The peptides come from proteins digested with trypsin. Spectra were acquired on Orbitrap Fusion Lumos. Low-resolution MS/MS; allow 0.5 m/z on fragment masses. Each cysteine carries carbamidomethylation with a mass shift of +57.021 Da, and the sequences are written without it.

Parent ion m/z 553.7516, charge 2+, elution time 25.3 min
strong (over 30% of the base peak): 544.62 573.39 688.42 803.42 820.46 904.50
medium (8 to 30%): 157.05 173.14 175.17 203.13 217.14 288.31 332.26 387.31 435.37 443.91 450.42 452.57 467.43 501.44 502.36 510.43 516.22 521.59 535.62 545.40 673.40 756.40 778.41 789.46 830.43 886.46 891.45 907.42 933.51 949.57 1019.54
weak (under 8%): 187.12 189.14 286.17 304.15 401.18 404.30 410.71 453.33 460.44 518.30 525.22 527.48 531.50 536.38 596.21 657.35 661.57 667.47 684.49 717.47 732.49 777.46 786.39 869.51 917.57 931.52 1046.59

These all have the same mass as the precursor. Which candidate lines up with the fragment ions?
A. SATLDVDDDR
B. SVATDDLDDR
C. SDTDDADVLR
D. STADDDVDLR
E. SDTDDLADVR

Best fit: C
Matched b and y ions: 3 for A, 6 for B, 13 for C, 7 for D and 11 for E.

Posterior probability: 99%
Peaks accounted for: y1 at 175.17; b2 at 203.13; b3-H2O at 286.17; y2 at 288.31; b3 at 304.15; y3 at 387.31; b4-H2O at 401.18; y8-H2O++ at 443.91; y9-H2O++ at 501.44; y4 at 502.36; y9++ at 510.43; b5-H2O at 516.22; parent-H2O++ at 544.62; y5 at 573.39; y6 at 688.42; y7-NH3 at 786.39; y7 at 803.42; y8-H2O at 886.46; y8 at 904.50; y9 at 1019.54